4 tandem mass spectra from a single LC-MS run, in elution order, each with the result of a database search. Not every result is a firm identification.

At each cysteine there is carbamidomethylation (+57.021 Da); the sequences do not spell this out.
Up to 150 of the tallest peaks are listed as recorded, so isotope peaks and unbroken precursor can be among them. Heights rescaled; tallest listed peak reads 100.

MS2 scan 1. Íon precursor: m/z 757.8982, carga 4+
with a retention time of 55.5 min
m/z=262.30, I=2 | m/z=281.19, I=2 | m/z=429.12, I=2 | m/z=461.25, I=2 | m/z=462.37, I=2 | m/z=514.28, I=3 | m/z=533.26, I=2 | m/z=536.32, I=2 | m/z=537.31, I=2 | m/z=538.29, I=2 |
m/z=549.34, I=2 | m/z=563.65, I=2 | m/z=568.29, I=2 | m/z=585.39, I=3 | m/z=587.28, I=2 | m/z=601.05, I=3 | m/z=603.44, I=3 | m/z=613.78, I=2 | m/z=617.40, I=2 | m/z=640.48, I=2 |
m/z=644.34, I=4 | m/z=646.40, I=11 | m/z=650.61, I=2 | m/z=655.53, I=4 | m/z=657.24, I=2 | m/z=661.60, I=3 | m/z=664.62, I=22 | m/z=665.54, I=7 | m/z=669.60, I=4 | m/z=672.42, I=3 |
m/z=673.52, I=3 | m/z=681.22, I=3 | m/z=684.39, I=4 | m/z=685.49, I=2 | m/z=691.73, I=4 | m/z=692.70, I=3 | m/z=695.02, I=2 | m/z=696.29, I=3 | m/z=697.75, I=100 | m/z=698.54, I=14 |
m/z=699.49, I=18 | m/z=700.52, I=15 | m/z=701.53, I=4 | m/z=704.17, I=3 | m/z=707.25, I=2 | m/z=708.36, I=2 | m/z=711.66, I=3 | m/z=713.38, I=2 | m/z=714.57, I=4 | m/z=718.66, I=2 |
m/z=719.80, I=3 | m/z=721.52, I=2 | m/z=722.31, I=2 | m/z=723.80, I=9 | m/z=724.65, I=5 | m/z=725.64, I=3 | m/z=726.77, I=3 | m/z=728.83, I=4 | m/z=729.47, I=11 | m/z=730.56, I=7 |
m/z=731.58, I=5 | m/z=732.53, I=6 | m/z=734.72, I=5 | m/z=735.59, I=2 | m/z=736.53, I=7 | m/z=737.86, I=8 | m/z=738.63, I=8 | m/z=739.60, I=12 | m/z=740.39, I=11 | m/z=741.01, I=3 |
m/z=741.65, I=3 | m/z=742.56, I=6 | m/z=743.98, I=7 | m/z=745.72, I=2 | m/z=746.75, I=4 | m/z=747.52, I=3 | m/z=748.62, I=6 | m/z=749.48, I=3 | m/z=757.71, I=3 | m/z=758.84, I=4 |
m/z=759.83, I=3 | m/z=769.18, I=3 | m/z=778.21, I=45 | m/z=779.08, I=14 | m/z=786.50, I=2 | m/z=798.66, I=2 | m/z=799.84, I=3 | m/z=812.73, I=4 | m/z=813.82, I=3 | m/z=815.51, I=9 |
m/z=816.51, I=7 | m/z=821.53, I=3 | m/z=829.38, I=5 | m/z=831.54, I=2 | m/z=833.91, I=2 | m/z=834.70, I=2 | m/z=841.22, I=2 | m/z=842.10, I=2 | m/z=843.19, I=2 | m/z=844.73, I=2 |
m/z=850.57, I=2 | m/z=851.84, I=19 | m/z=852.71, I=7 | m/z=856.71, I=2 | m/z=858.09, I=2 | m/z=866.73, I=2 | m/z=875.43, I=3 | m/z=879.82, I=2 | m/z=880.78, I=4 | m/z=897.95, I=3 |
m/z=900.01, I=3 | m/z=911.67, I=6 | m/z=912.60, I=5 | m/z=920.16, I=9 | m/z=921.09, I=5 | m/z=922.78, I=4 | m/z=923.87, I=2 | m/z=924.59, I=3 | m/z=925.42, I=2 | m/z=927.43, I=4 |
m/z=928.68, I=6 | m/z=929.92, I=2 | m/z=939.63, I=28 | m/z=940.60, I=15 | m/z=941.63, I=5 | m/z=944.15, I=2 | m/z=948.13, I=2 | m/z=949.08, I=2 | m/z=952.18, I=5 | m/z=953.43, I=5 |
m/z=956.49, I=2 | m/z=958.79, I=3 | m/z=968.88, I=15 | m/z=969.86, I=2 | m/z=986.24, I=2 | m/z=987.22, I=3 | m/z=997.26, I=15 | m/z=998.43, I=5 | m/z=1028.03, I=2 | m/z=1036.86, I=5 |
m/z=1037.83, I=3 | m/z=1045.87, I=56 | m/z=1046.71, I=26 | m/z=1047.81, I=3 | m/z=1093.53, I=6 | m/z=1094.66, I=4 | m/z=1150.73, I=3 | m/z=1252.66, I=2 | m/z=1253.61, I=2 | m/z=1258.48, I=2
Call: no reliable match

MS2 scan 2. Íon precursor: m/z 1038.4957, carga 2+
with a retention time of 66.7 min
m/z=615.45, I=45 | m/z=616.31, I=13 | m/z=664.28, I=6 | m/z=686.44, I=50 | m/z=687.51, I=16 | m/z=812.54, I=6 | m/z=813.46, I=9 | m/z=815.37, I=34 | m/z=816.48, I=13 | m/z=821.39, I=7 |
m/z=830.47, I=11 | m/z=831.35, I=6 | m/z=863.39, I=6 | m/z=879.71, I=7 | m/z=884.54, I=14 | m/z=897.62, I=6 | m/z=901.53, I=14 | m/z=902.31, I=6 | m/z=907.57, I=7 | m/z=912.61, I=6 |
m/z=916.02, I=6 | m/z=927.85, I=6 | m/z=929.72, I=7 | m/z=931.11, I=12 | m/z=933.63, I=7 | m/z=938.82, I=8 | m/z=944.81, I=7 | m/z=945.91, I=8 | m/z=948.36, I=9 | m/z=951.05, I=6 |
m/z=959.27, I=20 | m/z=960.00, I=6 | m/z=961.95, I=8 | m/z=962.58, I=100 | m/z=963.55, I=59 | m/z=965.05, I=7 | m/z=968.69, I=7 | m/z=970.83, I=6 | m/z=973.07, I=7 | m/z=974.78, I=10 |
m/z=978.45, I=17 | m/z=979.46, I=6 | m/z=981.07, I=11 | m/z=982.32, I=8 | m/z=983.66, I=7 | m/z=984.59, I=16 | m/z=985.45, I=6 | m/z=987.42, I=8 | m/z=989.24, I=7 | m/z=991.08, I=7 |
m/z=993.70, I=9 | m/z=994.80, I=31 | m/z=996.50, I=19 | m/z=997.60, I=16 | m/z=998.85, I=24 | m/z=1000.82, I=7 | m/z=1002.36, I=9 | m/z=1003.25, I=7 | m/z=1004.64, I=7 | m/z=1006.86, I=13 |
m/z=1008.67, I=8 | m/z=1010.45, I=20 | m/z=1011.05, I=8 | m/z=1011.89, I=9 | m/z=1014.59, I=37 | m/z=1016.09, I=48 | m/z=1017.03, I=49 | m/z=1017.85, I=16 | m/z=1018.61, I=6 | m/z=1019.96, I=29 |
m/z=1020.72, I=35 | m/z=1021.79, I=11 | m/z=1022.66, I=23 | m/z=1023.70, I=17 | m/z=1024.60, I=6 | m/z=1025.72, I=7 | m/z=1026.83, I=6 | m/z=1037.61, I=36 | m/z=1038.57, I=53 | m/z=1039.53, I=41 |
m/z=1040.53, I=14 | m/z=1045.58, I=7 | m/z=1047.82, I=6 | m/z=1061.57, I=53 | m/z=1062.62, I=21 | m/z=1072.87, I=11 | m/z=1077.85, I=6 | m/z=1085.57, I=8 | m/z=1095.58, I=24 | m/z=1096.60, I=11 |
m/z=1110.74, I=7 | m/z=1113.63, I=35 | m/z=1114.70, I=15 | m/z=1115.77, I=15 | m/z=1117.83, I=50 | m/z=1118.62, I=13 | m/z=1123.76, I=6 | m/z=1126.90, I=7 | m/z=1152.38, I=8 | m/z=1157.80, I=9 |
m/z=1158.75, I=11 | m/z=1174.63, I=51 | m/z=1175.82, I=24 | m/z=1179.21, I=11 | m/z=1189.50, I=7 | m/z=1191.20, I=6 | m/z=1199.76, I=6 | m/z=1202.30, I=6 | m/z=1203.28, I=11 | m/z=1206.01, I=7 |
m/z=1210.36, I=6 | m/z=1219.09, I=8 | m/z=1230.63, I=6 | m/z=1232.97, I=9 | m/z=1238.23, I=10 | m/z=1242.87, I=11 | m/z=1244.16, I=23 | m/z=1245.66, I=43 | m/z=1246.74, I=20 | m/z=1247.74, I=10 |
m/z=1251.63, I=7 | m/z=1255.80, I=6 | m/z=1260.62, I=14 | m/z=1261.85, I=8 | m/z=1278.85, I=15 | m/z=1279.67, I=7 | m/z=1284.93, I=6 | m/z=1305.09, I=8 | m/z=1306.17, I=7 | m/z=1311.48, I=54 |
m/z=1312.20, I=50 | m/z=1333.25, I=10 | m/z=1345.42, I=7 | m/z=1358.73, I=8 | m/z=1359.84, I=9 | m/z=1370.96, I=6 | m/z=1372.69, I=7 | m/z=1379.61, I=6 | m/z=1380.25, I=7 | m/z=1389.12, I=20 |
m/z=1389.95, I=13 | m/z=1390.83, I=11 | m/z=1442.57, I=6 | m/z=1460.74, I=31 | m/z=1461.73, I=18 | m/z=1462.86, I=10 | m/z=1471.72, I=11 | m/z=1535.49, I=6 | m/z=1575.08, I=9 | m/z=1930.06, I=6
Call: AEDNADTLALVFEAPNQEK as its M+1 isotope
Confidence: 90%
Modified residues: none
Formula: C89H139N23O34
Calculated monoisotopic mass: 2073.9855 Da
Intensity explained: 36%
Stretches of unproven order: A1-D6, P15-K19
Peak labels: y5 at 615.45 | y6 at 686.44 | y7 at 815.37 | y8 at 962.58 | y9 at 1061.57 | y10 at 1174.63 | y11 at 1245.66 | y12 at 1358.73 | b6 at 616.31 | b8 at 830.47 | b9 at 901.53 | b10 at 1014.59 | b11 at 1113.63 | b12 at 1260.62 | b14 at 1460.74 | b8-H2O at 812.54 | b8-NH3 at 813.46 | b10-H2O at 996.50 | b11-H2O at 1095.58 | b13-NH3 at 1372.69 | a11 at 1085.57 | y6+i at 687.51 | y7+i at 816.48 | b8+i at 831.35 | y8+i at 963.55 | y9+i at 1062.62 | b11+i at 1114.70 | y10+i at 1175.82 | y11+i at 1246.74 | y12+i at 1359.84 | b14+i at 1461.73

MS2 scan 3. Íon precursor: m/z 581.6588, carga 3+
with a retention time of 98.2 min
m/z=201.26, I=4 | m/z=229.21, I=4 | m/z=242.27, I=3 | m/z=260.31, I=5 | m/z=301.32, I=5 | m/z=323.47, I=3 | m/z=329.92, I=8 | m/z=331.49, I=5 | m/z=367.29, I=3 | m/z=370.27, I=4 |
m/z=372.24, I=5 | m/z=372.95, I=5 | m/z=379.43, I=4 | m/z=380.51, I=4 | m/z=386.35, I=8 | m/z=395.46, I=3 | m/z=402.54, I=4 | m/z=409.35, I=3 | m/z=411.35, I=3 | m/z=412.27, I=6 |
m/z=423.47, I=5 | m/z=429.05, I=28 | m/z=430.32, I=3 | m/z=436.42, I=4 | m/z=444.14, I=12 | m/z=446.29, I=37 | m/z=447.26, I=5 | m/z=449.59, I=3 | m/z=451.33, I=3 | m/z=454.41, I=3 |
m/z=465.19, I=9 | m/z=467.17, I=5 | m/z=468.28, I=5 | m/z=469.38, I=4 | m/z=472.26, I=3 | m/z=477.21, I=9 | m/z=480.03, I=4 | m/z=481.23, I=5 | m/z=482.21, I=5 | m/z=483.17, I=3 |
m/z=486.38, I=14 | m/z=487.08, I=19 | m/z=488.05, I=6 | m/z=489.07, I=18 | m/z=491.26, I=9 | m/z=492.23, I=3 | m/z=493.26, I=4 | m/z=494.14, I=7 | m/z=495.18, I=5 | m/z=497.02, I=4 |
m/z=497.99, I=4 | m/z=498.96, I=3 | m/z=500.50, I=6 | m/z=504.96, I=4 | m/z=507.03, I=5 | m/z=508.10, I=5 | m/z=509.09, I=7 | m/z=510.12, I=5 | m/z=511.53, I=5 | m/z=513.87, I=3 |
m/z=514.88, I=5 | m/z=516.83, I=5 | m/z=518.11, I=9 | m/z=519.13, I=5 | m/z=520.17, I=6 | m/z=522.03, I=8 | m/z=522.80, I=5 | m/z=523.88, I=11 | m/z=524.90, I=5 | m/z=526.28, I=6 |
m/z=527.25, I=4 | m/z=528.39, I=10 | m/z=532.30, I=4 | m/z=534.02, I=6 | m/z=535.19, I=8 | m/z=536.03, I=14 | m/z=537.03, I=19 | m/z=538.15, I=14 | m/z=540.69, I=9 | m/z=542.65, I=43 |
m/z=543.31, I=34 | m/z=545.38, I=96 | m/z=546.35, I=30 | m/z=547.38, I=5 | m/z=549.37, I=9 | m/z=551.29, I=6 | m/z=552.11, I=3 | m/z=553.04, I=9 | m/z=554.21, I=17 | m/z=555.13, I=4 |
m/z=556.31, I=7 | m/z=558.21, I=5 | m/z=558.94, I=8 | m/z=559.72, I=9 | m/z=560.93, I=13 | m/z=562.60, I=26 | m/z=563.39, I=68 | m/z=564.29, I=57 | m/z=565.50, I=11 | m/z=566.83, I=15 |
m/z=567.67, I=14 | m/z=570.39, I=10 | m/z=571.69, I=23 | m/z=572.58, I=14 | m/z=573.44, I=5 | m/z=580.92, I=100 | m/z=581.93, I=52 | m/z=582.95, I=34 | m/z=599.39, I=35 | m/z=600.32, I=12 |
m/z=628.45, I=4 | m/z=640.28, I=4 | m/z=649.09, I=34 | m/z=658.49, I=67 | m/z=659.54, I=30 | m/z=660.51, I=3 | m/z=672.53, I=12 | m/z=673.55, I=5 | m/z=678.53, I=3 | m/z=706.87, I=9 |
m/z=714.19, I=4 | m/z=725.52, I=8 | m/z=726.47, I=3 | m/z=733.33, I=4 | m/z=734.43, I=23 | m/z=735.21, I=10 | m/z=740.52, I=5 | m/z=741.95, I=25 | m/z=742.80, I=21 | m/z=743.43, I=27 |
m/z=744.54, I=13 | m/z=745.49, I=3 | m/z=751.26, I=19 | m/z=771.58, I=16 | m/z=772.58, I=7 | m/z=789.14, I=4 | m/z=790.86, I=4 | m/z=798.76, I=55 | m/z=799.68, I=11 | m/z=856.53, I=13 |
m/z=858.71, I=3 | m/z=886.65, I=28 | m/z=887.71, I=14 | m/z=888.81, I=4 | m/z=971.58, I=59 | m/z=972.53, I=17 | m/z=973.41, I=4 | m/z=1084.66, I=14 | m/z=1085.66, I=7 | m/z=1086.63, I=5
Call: no reliable match

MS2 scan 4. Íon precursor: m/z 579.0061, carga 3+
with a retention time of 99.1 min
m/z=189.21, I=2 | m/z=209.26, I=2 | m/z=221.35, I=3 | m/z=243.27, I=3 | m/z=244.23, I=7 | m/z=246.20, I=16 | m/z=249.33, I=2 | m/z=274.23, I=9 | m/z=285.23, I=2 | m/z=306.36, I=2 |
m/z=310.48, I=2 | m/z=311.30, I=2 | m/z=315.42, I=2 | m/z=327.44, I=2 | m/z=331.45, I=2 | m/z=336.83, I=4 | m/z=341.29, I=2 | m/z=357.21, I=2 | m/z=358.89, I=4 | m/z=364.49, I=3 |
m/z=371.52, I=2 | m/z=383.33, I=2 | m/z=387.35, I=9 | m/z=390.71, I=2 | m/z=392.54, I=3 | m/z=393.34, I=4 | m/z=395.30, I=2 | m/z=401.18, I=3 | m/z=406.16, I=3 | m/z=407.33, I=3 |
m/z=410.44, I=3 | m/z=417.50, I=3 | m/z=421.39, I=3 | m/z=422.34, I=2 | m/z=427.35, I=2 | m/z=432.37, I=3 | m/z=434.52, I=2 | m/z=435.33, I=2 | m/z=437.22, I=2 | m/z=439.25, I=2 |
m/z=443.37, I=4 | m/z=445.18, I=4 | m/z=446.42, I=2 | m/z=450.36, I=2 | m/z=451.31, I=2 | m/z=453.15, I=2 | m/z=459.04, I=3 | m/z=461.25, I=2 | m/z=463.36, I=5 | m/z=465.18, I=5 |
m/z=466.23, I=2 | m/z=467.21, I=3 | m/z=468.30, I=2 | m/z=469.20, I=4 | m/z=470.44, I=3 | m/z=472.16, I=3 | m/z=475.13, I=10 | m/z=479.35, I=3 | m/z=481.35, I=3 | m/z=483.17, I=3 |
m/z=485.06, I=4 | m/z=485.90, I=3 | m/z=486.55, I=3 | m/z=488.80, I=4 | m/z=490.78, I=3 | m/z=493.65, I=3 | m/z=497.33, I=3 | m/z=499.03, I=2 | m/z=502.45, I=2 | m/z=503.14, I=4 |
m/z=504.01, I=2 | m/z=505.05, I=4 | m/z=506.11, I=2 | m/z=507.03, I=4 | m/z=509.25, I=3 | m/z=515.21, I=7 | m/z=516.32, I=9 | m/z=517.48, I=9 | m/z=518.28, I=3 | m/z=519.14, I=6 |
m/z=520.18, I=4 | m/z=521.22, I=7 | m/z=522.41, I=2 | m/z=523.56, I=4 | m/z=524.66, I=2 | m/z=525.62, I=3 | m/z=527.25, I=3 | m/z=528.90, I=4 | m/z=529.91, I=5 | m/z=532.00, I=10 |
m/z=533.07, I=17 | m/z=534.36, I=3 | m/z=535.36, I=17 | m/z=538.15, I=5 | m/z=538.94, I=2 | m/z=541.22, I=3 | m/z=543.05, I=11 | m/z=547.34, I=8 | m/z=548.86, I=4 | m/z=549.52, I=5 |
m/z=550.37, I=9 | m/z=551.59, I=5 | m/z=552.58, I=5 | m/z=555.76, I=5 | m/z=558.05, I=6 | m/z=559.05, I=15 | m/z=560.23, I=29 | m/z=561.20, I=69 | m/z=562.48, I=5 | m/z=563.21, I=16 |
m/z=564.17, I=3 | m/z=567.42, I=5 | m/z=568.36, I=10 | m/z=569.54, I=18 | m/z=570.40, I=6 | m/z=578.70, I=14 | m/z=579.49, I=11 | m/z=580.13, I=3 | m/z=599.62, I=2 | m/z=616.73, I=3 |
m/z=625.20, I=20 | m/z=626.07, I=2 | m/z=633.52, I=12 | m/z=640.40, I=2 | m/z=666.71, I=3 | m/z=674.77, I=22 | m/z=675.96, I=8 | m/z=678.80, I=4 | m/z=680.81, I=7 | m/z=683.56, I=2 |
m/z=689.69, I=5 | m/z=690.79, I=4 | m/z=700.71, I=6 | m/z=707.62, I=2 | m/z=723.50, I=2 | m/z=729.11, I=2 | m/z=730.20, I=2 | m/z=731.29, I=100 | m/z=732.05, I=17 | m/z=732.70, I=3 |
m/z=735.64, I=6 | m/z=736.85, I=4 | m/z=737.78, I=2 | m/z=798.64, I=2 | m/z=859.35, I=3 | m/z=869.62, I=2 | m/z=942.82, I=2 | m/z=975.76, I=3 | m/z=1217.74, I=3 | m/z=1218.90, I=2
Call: CILVITWIQ(deam)HLIPK
Confidence: 75%
Also possible: CILVITWIQHLIPK as its M+1 isotope (confidence 15%)
Peak labels (top candidate): y2 at 244.23 | y3 at 357.21 | y11^2 at 674.77 | y12^2 at 731.29 | b2 at 274.23 | b3 at 387.35 | b10^2 at 633.52 | a2 at 246.20 | y10^2 or b10-NH3^2 at 625.20

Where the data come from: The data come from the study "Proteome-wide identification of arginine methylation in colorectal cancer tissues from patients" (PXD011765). The sample material stems from Homo sapiens. Enzyme used for proteolysis: trypsin. Spectra were acquired by CID fragmentation; the instrument was LTQ Orbitrap Velos. Expect fragment mass errors of up to 0.5 m/z.